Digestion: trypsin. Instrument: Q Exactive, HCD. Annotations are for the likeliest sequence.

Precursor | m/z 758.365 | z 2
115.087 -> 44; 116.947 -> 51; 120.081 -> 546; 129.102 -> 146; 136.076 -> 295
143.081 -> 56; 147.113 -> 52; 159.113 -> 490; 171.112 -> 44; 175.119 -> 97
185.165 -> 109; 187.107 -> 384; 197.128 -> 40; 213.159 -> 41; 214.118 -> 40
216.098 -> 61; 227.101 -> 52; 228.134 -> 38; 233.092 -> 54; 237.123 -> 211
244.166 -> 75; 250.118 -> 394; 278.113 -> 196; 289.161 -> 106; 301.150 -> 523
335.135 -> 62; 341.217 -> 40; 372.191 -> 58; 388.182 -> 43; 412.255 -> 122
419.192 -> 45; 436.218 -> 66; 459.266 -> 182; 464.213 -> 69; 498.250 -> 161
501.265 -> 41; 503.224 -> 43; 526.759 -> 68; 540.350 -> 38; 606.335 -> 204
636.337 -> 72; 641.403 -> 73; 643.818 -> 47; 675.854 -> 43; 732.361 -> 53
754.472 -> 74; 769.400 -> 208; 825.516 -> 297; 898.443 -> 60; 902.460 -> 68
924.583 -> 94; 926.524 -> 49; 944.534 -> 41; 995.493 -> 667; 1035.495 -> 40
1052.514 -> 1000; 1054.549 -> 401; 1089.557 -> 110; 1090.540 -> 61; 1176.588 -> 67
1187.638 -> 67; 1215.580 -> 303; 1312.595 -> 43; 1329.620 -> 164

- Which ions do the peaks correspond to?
  120.081 -> Imm-F; 136.076 -> Imm-Y; 159.113 -> a2+; 171.112 -> internal GI; 175.119 -> y1+; 187.107 -> b2+; 214.118 -> internal VN; 227.101 -> internal PE; 228.134 -> internal IN; 250.118 -> internal NY-CO; 278.113 -> internal NY; 289.161 -> y2+; 301.150 -> b3+; 335.135 -> internal NYG; 436.218 -> a4+; 459.266 -> y4+; 464.213 -> b4+; 498.250 -> y8++; 503.224 -> b5-H2O+; 526.759 -> y9++; 606.335 -> y5+; 769.400 -> y6+; 898.443 -> y7+; 995.493 -> y8+; 1035.495 -> y9-NH3+; 1052.514 -> y9+; 1215.580 -> y10+; 1312.595 -> y11-NH3+; 1329.620 -> y11+

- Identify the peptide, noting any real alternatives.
  1) SVNYGPEYFGINR (0.99)